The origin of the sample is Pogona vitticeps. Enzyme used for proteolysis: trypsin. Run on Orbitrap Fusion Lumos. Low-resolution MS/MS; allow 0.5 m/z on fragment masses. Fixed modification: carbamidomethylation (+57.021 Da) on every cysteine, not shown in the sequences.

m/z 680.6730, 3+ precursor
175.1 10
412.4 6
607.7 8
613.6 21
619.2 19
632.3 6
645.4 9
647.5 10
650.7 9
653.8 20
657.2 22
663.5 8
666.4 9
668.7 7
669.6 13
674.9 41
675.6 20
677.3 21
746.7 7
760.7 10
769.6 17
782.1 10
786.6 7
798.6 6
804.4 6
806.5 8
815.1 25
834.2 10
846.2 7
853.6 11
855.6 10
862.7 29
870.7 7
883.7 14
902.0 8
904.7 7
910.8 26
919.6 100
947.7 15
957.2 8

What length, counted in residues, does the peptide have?
Its length is 19 residues.

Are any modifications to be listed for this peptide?
Modifications to report: none.

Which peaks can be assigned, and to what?
175.1: a2; 412.4: y4; 613.6: y17+++; 619.2: y11++; 632.3: b18+++; 657.2: y18+++; 674.9: precursor-H2O+++; 769.6: y14++; 804.4: b8; 815.1: b15++; 834.2: y15++; 853.6: y16-H2O++; 862.7: y16++; 883.7: b16++; 919.6: y17++; 947.7: b18++

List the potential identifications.
AMNGESVDGRQIRVDHAGK
Match probability: 0.99
Other candidates: n/a

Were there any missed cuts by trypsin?
2 skipped, after R10 and R13.

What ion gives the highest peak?
The peak at m/z 919.6 is y17++: the last 17 residues (NGESVDGRQIRVDHAGK), charge 2+.

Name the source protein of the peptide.
RNA-binding protein 3 (LOC110081131, A0A6J0TXJ0), residues 66 to 84.